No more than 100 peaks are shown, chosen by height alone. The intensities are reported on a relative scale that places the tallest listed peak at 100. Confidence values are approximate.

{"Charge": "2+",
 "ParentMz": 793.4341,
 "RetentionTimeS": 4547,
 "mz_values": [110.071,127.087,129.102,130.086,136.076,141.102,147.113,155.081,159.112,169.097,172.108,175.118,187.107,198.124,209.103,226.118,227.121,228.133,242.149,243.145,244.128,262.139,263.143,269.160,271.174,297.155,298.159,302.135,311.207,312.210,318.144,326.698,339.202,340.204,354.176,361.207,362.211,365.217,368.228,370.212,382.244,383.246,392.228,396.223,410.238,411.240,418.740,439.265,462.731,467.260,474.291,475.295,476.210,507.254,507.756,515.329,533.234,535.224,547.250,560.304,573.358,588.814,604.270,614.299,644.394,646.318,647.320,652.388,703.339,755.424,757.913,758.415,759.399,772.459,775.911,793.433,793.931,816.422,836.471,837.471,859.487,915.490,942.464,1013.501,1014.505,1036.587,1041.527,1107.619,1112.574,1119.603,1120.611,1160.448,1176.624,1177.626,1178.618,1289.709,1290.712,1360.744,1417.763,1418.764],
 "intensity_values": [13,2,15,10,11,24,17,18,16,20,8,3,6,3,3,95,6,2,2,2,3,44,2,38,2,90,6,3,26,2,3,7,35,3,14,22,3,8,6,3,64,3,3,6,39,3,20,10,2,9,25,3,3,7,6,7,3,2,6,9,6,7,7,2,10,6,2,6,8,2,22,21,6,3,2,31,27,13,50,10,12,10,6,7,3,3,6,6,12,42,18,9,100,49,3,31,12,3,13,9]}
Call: APGAIGPYSQAVLVDK - confident
PTMs: none; Calculated monoisotopic mass: 1584.8512 Da; Share of listed intensity explained: 78%; Bonds covered: 14 of 15; Species: Equus caballus; Measured neutral mass: 1584.854 Da
Peak labels:
ion	m/z
internal-PG-CO	127.087
y1-H2O	129.102
y1-NH3	130.086
imm(Y)	136.076
a2	141.102
y1	147.113
internal-PG	155.081
b2	169.097
a3	198.124
b3	226.118
b3 isotope	227.121
internal-GAI	242.149
y2-H2O	244.128
y2	262.139
y2 isotope	263.143
a4	269.160
b4	297.155
b4 isotope	298.159
internal-GPY	318.144
internal-PGAI	339.202
internal-PGAI isotope	340.204
y3	361.207
y3 isotope	362.211
a5	382.244
a5 isotope	383.246
b5-H2O	392.228
internal-PGAIG	396.223
b5	410.238
b5 isotope	411.240
a6	439.265
b6	467.260
y4	474.291
y4 isotope	475.295
internal-PYSQ	476.210
internal-PYSQA	547.250
y10^2+	560.304
y5	573.358
y11^2+	588.814
y6	644.394
internal-PYSQAV	646.318
internal-PYSQAV isotope	647.320
y7-NH3	755.424
y15^2+	757.913
y15^2+ isotope	758.415
y7	772.459
prec^2+	793.433
prec^2+ isotope	793.931
y8	859.487
b10	942.464
b11	1013.501
b11 isotope	1014.505
b12	1112.574
y10	1119.603
y10 isotope	1120.611
y11	1176.624
y11 isotope	1177.626
y12	1289.709
y12 isotope	1290.712
y13	1360.744
y14	1417.763
y14 isotope	1418.764
Probably mixed in: SVDEYKDC[Carbamidomethyl]YLASIPSHAVVAR (3+), giving y1 175.118, b2 187.107, b3 302.135, y5 515.329, y6 652.388, y8 836.471, y10 1036.587, y11 1107.619, b9 1160.448

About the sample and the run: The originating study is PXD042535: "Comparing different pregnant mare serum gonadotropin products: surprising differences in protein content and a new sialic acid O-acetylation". The origin of the sample is Equus caballus. Conditions of this sample: material: pregnant mare serum gonadotropin product; product: company D. The proteins had been digested by trypsin. The spectra were recorded on Q Exactive.